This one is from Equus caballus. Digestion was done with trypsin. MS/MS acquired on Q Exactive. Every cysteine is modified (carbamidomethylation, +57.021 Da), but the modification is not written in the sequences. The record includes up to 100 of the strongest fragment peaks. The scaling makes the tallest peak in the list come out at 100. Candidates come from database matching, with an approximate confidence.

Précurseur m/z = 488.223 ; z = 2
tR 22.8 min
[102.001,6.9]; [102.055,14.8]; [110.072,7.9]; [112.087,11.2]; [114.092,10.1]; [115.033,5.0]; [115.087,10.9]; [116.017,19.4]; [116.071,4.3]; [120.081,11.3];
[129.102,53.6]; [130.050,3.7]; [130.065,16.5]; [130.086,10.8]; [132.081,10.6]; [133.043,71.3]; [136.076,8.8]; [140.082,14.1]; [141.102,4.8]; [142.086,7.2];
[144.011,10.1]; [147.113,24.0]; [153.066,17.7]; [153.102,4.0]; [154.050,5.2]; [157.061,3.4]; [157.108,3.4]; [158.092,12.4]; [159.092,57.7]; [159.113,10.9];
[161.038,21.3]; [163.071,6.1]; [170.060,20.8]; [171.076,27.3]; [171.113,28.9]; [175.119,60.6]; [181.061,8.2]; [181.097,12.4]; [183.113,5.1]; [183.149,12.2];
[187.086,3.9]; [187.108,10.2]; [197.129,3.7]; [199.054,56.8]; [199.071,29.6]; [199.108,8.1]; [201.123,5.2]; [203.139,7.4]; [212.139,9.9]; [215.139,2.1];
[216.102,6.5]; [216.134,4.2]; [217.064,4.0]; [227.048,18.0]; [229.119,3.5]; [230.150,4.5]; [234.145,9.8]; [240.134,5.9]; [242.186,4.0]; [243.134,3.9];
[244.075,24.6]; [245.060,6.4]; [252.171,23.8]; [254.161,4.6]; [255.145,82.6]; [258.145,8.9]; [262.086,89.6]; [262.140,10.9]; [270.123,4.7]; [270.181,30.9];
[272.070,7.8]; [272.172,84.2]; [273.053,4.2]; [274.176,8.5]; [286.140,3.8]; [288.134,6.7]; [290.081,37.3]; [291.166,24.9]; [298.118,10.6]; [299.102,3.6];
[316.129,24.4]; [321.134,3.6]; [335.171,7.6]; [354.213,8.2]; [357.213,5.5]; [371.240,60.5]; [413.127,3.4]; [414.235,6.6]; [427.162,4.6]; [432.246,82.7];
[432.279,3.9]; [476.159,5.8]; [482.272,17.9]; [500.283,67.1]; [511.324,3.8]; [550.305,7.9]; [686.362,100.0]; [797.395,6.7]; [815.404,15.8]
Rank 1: CEWEVPR
Certainty: 0.99
Molecular formula: C42H62N12O13S
Theoretical neutral mass: 974.4280 Da
Matched intensity: 50%
Bonds covered: 6 of 6
Observed mass: 974.431 Da
Marked peaks: y1 at 175.119; y2 at 272.172; y3 at 371.240; y4 at 500.283; y5 at 686.362; y6 at 815.404; b2 at 290.081; b3 at 476.159; y1-H2O at 157.108; y1-NH3 at 158.092; y2-H2O at 254.161; y2-NH3 at 255.145; y3-NH3 at 354.213; y4-H2O at 482.272; y5-NH3 2+ at 335.171; y6-H2O at 797.395; b2-H2O at 272.070; a1 at 133.043; a2 at 262.086; int(VP) at 197.129; int(EV-CO) at 201.123; int(EV) at 229.119; int(EW-CO) at 288.134; int(EW-H2O) at 298.118; int(EW) at 316.129; immonium E at 102.055; immonium R-NH3 at 112.087; immonium W at 159.092